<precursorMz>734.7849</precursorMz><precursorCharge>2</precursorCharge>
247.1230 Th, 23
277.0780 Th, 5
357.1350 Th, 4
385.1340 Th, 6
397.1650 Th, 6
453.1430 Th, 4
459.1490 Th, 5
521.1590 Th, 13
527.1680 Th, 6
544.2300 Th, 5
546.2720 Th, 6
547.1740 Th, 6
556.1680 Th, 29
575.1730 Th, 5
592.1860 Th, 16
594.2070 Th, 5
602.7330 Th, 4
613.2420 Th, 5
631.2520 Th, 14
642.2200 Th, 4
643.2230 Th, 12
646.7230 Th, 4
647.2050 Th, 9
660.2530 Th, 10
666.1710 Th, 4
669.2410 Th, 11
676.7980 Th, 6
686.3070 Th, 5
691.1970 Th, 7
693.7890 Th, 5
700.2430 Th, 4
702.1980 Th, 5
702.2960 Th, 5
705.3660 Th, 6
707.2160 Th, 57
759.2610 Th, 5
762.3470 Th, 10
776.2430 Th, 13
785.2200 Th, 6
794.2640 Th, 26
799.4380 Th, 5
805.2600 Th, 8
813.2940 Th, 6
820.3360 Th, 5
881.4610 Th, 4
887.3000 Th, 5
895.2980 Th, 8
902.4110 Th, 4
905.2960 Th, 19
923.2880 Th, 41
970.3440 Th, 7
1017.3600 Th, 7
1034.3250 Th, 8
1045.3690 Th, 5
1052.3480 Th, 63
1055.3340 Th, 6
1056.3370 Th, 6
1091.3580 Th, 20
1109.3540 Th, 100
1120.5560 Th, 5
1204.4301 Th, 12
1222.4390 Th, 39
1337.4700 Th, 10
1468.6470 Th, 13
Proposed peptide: M[+15.9949]EDEADSEEGLDL
Match probability: 0.99
Mods: oxidation on M1 | Calculated monoisotopic mass: 1467.5559 Da | Mass error: -0.4 ppm | Share of listed intensity explained: 60% | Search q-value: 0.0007 | Measured neutral mass: 1467.555 Da | Cleavage: one end was not made by the enzyme | Stretches of unproven order: M1-E4
Interpreted peaks:
b4: 521.1590
y5: 546.2720
b5: 592.1860
b6-CH4SO: 643.2230
b6: 707.2160
y7: 762.3470
b7-H2O: 776.2430
b7: 794.2640
a8: 895.2980
b8-H2O: 905.2960
b8: 923.2880
b9-H2O: 1034.3250
b9: 1052.3480
b10-H2O: 1091.3580
b10: 1109.3540
b11-H2O: 1204.4301
b11: 1222.4390
b12: 1337.4700

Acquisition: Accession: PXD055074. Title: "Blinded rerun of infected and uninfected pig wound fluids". Taxonomy: Sus scrofa domesticus. Recorded for this sample: material: wound fluid from dressing; time: 24 hours post infection (day 1); extract: endogenous peptides (30 kDa filtrate). Protease: trypsin. The peptides were measured on timsTOF HT.